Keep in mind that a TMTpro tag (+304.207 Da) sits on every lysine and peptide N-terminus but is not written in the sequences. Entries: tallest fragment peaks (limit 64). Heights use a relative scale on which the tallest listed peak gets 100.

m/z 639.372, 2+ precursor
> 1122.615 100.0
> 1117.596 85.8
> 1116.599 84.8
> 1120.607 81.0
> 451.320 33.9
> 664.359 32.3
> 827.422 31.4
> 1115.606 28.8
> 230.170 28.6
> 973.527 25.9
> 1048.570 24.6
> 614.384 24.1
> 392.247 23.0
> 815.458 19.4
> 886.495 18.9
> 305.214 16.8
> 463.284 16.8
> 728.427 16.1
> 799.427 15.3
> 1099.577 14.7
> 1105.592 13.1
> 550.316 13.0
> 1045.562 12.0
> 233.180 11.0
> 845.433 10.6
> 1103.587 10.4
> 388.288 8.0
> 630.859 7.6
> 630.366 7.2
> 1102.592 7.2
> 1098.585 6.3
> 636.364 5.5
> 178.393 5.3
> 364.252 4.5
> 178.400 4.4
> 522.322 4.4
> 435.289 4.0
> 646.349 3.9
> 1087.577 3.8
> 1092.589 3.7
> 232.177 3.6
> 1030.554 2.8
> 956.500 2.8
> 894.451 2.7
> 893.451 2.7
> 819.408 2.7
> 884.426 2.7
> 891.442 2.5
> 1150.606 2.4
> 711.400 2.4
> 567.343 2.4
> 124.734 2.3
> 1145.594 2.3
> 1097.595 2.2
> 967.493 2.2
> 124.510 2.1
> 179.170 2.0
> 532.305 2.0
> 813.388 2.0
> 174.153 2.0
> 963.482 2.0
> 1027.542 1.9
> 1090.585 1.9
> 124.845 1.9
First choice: SASGGYK (prob. 65%); SASGYGK (prob. 10%)
The order of two neighbouring residues is in doubt.
What each peak is, taking the likeliest candidate:
> 1122.615 100.0 [?]
> 1117.596 85.8 [?]
> 1116.599 84.8 [?]
> 1120.607 81.0 [?]
> 451.320 33.9 [y1+]
> 664.359 32.3 [b5+]
> 827.422 31.4 [b6+]
> 1115.606 28.8 [?]
> 230.170 28.6 [?]
> 973.527 25.9 [?]
> 1048.570 24.6 [?]
> 614.384 24.1 [y2+]
> 392.247 23.0 [b1+]
> 815.458 19.4 [y5+]
> 886.495 18.9 [y6+]
> 305.214 16.8 [cleaved tag]
> 463.284 16.8 [b2+]
> 728.427 16.1 [y4+]
> 799.427 15.3 [a6+]
> 1099.577 14.7 [?]
> 1105.592 13.1 [?]
> 550.316 13.0 [b3+]
> 1045.562 12.0 [?]
> 233.180 11.0 [?]
> 845.433 10.6 [?]
> 1103.587 10.4 [?]
> 388.288 8.0 [?]
> 630.859 7.6 [prec-NH3++]
> 630.366 7.2 [prec-H2O++]
> 1102.592 7.2 [?]
> 1098.585 6.3 [?]
> 636.364 5.5 [a5+]
> 178.393 5.3 [?]
> 364.252 4.5 [a1+]
> 178.400 4.4 [?]
> 522.322 4.4 [a3+]
> 435.289 4.0 [a2+]
> 646.349 3.9 [b5-H2O+]
> 1087.577 3.8 [?]
> 1092.589 3.7 [?]
> 232.177 3.6 [?]
> 1030.554 2.8 [?]
> 956.500 2.8 [?]
> 894.451 2.7 [?]
> 893.451 2.7 [?]
> 819.408 2.7 [?]
> 884.426 2.7 [?]
> 891.442 2.5 [?]
> 1150.606 2.4 [?]
> 711.400 2.4 [y4-NH3+]
> 567.343 2.4 [?]
> 124.734 2.3 [?]
> 1145.594 2.3 [?]
> 1097.595 2.2 [?]
> 967.493 2.2 [?]
> 124.510 2.1 [?]
> 179.170 2.0 [?]
> 532.305 2.0 [b3-H2O+]
> 813.388 2.0 [?]
> 174.153 2.0 [?]
> 963.482 2.0 [?]
> 1027.542 1.9 [?]
> 1090.585 1.9 [?]
> 124.845 1.9 [?]

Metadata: In terms of species, the sample is from Saccharomyces cerevisiae. Recorded for this sample: strain: W303; material: cells; genotype: wild type; medium: YEPD (yeast extract, peptone, glucose); method: TMT isobaric labelling. The protease here was trypsin. MS/MS fragmentation: HCD.